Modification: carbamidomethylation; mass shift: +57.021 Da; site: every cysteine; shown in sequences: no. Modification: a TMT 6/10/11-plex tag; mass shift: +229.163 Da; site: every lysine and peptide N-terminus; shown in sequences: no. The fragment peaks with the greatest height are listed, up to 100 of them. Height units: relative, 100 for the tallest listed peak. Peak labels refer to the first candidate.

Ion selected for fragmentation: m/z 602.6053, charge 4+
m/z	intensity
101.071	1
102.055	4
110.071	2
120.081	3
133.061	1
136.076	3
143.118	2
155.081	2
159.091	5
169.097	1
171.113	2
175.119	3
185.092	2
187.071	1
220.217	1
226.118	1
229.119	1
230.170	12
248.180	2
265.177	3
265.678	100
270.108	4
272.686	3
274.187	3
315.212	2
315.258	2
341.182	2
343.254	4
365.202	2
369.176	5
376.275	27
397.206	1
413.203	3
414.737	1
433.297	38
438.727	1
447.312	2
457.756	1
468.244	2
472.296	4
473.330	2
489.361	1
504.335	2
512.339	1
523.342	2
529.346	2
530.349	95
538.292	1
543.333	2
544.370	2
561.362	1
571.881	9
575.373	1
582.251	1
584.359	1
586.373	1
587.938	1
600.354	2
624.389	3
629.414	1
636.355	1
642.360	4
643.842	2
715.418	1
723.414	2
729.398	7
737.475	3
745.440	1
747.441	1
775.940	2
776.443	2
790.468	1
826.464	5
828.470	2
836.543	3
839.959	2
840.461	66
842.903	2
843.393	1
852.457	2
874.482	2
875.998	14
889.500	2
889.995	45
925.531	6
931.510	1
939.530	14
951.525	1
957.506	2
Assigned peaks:
101.07,Imm-Q
102.06,Imm-E
143.12,int(GL-CO)
155.08,int(PG)
171.11,int(GL)
187.07,int(EG)
229.12,int(EV)
230.17,tag ion
265.68,y3 2+
315.21,y4 2+
315.26,a1
343.25,b1
376.28,y1
397.21,int(PIGE)
433.30,y2
472.30,b2
512.34,y3-H2O
530.35,y3
600.35,b3
629.41,y4
642.36,b9 2+
729.40,b4
775.94,b12 2+
776.44,b12 2+ M+1
790.47,y13 2+
828.47,b5
840.46,b13 2+
890.00,b14 2+
939.53,b15 2+
957.51,b6
Candidate peptides: {"LEQEVEGLRPIGEVVPGK": "99%"}
Modifications: only the fixed ones | Elemental formula: C102[13C]8H185N25[15N]2O32 | Calculated mass: 2406.3888 Da | Precursor error: +1.4 ppm | Share of listed intensity explained: 76% | Bond coverage: 13 of 17 | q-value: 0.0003 | Organism: Oceanidesulfovibrio marinus | Measured neutral mass: 2406.392 Da

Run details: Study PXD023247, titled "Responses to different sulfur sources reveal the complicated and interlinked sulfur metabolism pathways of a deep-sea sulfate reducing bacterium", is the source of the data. The sample comes from Oceanidesulfovibrio marinus. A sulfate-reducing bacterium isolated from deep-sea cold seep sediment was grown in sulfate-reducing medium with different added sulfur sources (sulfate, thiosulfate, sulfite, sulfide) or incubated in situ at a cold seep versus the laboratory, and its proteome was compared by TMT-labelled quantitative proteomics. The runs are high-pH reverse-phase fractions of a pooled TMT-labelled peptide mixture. Protease: trypsin. Note that the data were acquired on Q Exactive Plus with HCD fragmentation.